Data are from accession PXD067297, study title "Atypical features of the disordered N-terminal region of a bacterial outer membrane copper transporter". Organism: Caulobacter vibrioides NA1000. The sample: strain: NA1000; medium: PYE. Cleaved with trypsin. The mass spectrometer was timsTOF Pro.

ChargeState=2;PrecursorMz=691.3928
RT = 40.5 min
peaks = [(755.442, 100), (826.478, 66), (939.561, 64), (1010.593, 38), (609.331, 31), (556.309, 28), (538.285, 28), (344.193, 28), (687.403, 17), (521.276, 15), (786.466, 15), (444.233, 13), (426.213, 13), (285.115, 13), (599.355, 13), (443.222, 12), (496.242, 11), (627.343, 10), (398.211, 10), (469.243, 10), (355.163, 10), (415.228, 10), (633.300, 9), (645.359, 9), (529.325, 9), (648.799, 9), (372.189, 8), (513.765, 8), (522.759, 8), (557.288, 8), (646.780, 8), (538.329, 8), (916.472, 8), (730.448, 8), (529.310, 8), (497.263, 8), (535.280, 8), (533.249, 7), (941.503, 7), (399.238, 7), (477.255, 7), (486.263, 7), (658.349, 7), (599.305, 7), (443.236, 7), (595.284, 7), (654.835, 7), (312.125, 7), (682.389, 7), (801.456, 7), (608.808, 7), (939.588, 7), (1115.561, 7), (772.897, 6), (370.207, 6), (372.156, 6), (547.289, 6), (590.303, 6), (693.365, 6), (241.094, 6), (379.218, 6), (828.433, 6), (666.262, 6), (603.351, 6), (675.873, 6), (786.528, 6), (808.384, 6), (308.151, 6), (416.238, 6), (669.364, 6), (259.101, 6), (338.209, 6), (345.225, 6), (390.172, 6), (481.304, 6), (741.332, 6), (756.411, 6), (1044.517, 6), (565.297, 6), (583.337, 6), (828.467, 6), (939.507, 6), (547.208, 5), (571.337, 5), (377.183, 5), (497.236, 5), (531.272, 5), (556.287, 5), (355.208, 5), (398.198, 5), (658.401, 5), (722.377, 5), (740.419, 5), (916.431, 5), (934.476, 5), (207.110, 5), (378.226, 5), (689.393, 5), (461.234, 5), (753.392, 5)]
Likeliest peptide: GSNLALAPVVDVAR (very high)
Mods: none; Elemental formula: C60H104N18O19; Monoisotopic mass: 1380.7725 Da; Cleavages seen: 7 of 13; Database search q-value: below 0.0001; Neutral mass: 1380.771 Da; Order not shown by the fragments: G1-N3, V9-D11, V12-R14
Annotation:
345.225 → y3+
658.401 → y6+
755.442 → y7+
378.226 → y7++
826.478 → y8+
939.561 → y9+
1010.593 → y10+
259.101 → b3+
372.189 → b4+
443.222 → b5+
556.309 → b6+
627.343 → b7+
241.094 → b3-H2O+
355.163 → b4-NH3+
609.331 → b7-H2O+
344.193 → a4+
415.228 → a5+
599.355 → a7+
682.389 → precursor-H2O++